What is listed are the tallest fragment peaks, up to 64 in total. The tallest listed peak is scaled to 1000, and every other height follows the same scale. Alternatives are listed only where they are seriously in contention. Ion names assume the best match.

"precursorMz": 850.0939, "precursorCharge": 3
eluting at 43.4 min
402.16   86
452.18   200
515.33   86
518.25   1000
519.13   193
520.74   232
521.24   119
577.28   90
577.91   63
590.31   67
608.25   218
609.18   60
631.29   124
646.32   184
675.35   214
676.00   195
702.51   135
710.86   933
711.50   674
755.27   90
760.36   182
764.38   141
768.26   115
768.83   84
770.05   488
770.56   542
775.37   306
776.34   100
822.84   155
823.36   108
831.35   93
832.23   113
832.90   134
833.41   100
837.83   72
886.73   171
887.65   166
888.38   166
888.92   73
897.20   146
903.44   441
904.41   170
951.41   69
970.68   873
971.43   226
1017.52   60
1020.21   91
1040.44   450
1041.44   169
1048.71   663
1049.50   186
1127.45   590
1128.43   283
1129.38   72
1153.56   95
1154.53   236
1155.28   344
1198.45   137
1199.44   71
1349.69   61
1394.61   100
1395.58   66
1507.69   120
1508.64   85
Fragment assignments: 1507.69 = y16 | 1153.56 = y24 2+ | 521.24 = b10 2+ | 1349.69 = b14 | 675.35 = b14 2+ | 710.86 = b15 2+ +A | 518.25 = y4-H2O | 519.13 = y4-H2O isotope | 1508.64 = y16 isotope
Proposed sequence: RSTATQMAPPGGPPAAPPGGRGHSHR (60%); another sequence or form (40%)
Neutral mass: 2547.260 Da

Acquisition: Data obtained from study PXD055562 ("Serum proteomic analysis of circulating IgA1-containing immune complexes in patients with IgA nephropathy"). Sample from Homo sapiens. Protease: trypsin. Acquisition instrument: LTQ Orbitrap Velos. Fragments were measured at unit resolution, so match them within 0.5 m/z.